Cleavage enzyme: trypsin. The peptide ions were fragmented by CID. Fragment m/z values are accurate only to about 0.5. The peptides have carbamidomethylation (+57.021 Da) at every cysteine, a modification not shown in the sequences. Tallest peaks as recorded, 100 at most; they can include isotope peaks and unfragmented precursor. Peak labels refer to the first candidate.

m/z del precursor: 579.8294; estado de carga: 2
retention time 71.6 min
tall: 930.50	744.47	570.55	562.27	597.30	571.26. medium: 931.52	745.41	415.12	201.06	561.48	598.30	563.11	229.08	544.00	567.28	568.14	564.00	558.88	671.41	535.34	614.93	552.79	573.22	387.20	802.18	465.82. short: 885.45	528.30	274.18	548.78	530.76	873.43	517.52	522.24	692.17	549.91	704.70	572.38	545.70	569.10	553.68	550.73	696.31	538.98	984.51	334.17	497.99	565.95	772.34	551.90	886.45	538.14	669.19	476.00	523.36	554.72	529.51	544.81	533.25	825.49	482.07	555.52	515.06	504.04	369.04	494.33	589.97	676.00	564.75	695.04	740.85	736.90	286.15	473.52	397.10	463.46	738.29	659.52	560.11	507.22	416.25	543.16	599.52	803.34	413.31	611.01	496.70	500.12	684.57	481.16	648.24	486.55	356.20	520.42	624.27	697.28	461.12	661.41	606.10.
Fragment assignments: 274.18 = y2+ | 387.20 = y3+ | 597.30 = y5+ | 744.47 = y6+ | 873.43 = y7+ | 930.50 = y8+ | 465.82 = y8++ | 229.08 = b2+ | 286.15 = b3+ | 415.12 = b4+ | 562.27 = b5+ | 772.34 = b7+ | 885.45 = b8+ | 984.51 = b9+ | 397.10 = b4-H2O+ | 201.06 = a2+ | 570.55 = precursor-H2O++ | 416.25 = b4+ iso1 | 563.11 = b5+ iso1 | 598.30 = y5+ iso1 | 745.41 = y6+ iso1 | 886.45 = b8+ iso1 | 931.52 = y8+ iso1
Ranked matches:
1) DIGEFPLIVR	99%
Mods: none
Mass error: -0.2 ppm
Cleavages seen: 7 of 9
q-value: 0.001
Observed mass: 1157.644 Da